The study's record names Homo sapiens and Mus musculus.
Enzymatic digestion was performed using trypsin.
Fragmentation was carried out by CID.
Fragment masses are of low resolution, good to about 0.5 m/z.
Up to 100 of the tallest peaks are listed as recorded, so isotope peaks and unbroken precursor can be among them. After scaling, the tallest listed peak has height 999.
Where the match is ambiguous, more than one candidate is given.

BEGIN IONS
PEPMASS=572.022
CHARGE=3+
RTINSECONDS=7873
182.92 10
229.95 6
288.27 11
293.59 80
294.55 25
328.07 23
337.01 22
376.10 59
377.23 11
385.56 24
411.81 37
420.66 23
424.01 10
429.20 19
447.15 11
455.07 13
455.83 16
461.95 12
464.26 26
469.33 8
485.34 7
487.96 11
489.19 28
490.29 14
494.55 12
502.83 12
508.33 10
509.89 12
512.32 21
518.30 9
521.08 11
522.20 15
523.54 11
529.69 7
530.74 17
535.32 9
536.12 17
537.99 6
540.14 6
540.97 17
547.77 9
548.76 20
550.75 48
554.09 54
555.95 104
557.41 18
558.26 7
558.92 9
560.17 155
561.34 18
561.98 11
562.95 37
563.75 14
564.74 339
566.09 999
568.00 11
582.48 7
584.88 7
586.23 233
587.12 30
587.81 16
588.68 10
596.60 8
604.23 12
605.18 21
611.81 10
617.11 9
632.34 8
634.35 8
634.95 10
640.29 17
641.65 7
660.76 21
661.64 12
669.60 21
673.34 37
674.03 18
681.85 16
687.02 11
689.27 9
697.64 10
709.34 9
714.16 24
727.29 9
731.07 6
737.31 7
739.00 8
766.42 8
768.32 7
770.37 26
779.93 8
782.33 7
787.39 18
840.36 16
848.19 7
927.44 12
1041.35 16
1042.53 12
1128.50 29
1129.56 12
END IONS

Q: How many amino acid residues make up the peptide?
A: The peptide is 12 residues long.

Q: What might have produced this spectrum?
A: (+229.16)-LTPVSLSNSPIK(+229.16) (confidence 99%)

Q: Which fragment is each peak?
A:
y3(2+) 293.59
y4(2+) 337.01
y1 376.10
y1 isotope 377.23
b6-H2O(2+) 411.81
b6(2+) 420.66
b7(2+) 464.26
y2 489.19
b8-H2O(2+) 512.32
b9-H2O(2+) 555.95
b9(2+) 564.74
parent-H2O(3+) 566.09
y3 586.23
b11-H2O(2+) 660.76
y4 673.34
y5-NH3 770.37
b9 1128.50
b9 isotope 1129.56